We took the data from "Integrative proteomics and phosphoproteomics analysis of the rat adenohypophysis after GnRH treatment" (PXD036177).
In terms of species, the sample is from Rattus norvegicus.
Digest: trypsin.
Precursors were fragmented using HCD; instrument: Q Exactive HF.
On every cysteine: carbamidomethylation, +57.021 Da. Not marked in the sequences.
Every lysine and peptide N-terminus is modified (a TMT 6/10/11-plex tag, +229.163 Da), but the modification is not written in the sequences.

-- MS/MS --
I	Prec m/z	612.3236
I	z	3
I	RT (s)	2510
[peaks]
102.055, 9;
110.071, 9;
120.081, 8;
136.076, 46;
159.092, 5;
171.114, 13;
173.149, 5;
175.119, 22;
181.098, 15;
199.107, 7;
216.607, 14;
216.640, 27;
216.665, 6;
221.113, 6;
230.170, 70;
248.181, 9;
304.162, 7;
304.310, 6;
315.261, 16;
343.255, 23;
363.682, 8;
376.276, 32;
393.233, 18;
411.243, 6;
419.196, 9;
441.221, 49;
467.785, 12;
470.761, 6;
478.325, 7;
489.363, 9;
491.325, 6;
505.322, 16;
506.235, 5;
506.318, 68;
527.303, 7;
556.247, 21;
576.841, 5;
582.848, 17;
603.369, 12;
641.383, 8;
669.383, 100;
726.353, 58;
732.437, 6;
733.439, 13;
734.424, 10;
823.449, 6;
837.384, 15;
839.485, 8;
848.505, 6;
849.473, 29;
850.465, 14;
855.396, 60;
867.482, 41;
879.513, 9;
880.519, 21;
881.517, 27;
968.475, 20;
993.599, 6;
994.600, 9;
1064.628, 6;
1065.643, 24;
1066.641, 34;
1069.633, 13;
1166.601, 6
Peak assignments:
175.119  y1
304.162  y2
441.221  y3
221.113  y3++
556.247  y4
726.353  y6
363.682  y6++
855.396  y7
968.475  y8
393.233  b1
506.318  b2
669.383  b3
867.482  b5
837.384  y7-H2O
419.196  y7-H2O++
849.473  b5-H2O
478.325  a2
641.383  a3
839.485  a5
171.114  int(GL)
181.098  int(PT-H2O)
199.107  int(PT)
102.055  Imm-E
110.071  Imm-H
136.076  Imm-Y
230.170  whole tag
Call: YIYPTIEGLDHER
How sure: 0.99
Modifications: only the fixed ones; Elemental formula: C81[13C]4H128N19[15N]O25; Precursor error: +1.4 ppm; Share of listed intensity explained: 61%; Observed mass: 1833.949 Da